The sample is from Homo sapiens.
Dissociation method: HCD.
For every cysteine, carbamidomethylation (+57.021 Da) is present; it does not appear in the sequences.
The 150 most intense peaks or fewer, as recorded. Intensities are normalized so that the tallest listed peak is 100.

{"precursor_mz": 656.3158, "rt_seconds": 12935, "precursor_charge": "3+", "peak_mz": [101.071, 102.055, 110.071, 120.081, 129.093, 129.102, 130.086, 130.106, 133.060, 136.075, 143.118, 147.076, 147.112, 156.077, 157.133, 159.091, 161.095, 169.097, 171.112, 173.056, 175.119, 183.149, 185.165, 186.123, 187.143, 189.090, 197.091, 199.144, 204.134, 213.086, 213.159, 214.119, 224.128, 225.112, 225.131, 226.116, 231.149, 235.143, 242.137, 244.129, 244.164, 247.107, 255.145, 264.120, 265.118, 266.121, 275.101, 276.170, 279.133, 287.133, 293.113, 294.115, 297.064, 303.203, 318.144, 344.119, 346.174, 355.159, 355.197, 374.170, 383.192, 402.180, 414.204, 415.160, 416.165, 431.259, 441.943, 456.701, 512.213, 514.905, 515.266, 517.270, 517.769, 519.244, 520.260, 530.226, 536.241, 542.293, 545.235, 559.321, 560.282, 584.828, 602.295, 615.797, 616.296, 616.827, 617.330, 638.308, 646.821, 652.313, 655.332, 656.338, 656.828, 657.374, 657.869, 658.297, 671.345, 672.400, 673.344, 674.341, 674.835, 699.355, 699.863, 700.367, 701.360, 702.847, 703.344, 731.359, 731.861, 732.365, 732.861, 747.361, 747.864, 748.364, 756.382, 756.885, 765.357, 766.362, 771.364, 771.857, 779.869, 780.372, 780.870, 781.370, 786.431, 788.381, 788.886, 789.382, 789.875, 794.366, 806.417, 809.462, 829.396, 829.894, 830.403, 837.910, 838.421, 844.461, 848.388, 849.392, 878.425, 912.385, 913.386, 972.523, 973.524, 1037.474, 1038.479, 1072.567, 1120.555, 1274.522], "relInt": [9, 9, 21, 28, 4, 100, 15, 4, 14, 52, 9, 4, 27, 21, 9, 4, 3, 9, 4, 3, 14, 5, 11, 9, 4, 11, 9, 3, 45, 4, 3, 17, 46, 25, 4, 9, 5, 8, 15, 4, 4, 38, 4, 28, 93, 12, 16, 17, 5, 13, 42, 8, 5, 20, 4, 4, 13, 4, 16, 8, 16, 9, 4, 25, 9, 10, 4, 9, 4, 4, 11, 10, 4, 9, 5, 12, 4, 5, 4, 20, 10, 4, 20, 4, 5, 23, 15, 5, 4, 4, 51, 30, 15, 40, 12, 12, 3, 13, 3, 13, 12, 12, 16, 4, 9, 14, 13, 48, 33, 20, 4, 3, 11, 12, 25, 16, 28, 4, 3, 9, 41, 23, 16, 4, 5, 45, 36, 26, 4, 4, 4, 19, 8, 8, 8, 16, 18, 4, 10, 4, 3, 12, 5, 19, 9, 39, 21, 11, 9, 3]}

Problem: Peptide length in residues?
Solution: The peptide is 17 residues long.

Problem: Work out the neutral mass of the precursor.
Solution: Take the m/z, subtract 1.00728, multiply what remains by 3, and you get 1965.926 Da.

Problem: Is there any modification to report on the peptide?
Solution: Yes, modified as follows: oxidation on M9.

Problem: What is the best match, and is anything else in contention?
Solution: EYVNGGDLM(ox)YHIQQVGK
Confidence: 0.99
Not ruled out: -

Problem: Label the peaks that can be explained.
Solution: y1-H2O at 129.102; a2 at 265.118; imm. Y at 136.075; y13 2+ at 731.359; y2 at 204.134; y14 2+ at 788.381; b2 at 293.113; y14-NH3 2+ at 779.869; y14 2+ 13C at 788.886; y13 2+ 13C at 731.861; y1 at 147.112; y14 2+ 13C2 at 789.382; y14-CH4SO 2+ at 756.382; y14-NH3 2+ 13C at 780.372; y10 2+ at 616.827; imm. H at 110.071; y3 at 303.203; y5 at 559.321; y13 2+ 13C2 at 732.365; y8 at 972.523; y7 at 809.462; internal VN at 214.119; b2-H2O at 275.101; y14-NH3 2+ 13C2 at 780.870; y15 2+ at 837.910; y14-CH4SO 2+ 13C at 756.885; y10 2+ 13C at 617.330; y1-NH3 at 130.086; y12 2+ at 702.847; y6 at 672.400; y12 2+ 13C at 703.344; y11 2+ at 674.341; a2 13C at 266.121; b8 at 848.388; y9 2+ at 560.282; y4 at 431.259; y8 13C at 973.524; y2-H2O at 186.123; imm. Q at 101.071; a1 at 102.055; b2 13C at 294.115; y15-NH3 2+ at 829.396; b3-H2O at 374.170; y15-NH3 2+ 13C2 at 830.403; y15-NH3 2+ 13C at 829.894; y5-NH3 at 542.293; y10-CH4SO 2+ at 584.828; y13 2+ 13C3 at 732.861; internal NGGD at 344.119; y14-NH3 2+ 13C3 at 781.370; y1-H2O 13C at 130.106; b5-H2O at 545.235; b8 13C at 849.392; internal GD at 173.056

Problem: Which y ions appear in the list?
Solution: y1, y2, y3, y4, y5, y6, y7, y8, y9, y10, y11, y12, y13, y14 and y15.

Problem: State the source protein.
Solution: Protein kinase C alpha type (PRKCA, P17252), residues 418 to 434.

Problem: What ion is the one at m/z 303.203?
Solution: The identity of the m/z 303.203 peak is y3: the last 3 residues (VGK), charge 1+.